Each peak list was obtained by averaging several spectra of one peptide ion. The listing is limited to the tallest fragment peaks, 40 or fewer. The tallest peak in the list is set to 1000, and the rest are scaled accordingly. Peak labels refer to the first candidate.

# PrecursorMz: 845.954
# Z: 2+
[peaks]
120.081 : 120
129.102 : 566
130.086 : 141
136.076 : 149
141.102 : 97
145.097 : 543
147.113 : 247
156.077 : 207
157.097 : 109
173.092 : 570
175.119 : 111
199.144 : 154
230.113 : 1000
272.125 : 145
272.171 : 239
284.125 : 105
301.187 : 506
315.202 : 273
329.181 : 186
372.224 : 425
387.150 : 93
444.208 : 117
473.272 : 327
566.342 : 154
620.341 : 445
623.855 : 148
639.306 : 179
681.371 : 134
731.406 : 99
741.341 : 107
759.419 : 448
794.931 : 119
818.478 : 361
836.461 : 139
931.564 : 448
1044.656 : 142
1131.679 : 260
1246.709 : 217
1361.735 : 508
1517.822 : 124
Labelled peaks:
y1	147.113
y3	315.202
y4	372.224
y5	473.272
y6	620.341
y13²⁺	731.406
b2	173.092
b3	230.113
b4	329.181
b5	444.208
y1-H2O	129.102
y1-NH3	130.086
b8-H2O	741.341
a2	145.097
a4	301.187
int. GV	157.097
int. GVD	272.125
int. GVDD	387.150
Imm-F	120.081
Best hit: TAGVDDSILK[Propionamide]FTGPAK
How sure: 99%
Modifications: propionamide on K10; Monoisotopic mass: 1689.8938 Da; Cleavages seen: 9 of 15; Protein: Dihydroxy-acid dehydratase (ilvD, P05791); Protein's organism: Escherichia coli; Stretches of unproven order: T1-A2, D6-K10, P14-A15

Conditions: The sample derives from Escherichia coli. Fragmentation by HCD.